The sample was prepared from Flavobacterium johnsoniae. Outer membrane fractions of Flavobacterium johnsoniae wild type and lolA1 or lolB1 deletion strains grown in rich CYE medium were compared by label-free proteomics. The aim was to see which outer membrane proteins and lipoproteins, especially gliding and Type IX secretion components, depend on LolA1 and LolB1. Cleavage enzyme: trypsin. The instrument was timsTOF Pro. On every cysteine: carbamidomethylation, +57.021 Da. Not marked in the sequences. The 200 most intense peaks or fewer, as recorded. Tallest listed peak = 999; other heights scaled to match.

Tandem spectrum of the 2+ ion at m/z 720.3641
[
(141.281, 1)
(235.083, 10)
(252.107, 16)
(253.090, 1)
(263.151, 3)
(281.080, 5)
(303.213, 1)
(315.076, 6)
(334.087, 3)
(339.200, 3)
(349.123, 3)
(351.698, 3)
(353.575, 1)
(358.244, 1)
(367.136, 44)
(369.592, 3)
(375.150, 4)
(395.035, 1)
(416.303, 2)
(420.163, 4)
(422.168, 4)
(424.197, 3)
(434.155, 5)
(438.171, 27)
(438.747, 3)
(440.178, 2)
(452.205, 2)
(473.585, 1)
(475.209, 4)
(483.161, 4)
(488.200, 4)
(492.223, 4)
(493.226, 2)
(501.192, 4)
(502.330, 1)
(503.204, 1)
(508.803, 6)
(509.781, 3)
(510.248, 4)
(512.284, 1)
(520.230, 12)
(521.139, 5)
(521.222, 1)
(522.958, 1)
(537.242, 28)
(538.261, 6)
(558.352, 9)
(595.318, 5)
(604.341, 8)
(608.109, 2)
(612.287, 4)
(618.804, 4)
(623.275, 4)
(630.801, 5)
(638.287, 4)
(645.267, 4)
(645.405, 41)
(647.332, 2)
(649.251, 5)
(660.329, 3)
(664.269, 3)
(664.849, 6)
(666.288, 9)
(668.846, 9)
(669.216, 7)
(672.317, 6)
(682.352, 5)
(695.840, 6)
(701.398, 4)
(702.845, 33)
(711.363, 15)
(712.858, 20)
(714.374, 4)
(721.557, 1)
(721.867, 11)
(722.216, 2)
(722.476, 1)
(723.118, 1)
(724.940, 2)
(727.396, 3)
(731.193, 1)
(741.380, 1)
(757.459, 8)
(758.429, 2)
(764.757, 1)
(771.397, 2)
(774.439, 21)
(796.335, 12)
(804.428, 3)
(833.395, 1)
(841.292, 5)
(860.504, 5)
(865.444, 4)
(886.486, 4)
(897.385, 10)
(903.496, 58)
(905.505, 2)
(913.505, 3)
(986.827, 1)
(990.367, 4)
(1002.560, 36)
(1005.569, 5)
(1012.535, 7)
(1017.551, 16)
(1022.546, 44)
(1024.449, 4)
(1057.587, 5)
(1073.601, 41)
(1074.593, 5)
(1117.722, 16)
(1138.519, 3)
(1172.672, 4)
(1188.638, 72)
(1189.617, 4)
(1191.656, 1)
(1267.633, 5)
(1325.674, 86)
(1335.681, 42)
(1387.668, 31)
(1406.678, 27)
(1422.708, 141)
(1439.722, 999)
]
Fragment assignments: y2 = 303.213 | y3 = 416.303 | y5 = 645.405 | y6 = 774.439 | y7 = 903.496 | y8 = 1002.560 | y9 = 1073.601 | y10 = 1188.638 | y11 = 1325.674 | b2 = 252.107 | b3 = 367.136 | b4 = 438.171 | b5 = 537.242 | b6 = 666.288 | b9 = 1024.449 | b2-NH3 = 235.083 | b3-H2O = 349.123 | b4-H2O = 420.163 | b6-NH3 = 649.251 | b8-NH3 2+ = 440.178 | a6 = 638.287 | prec-H2O 2+ = 711.363 | prec = 1439.722 | int. EETQ = 488.200
Ranking:
- NHDAVEETQLKR (almost certain)
Calculated monoisotopic mass: 1438.7165 Da; Precursor error: -1.9 ppm; Matched intensity: 68%; Bonds covered: 9 of 11; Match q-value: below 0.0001; Protein: Amino acid permease-associated region (Fjoh_3147, A5FF61); Location: 4-15; Precursor neutral mass: 1438.714 Da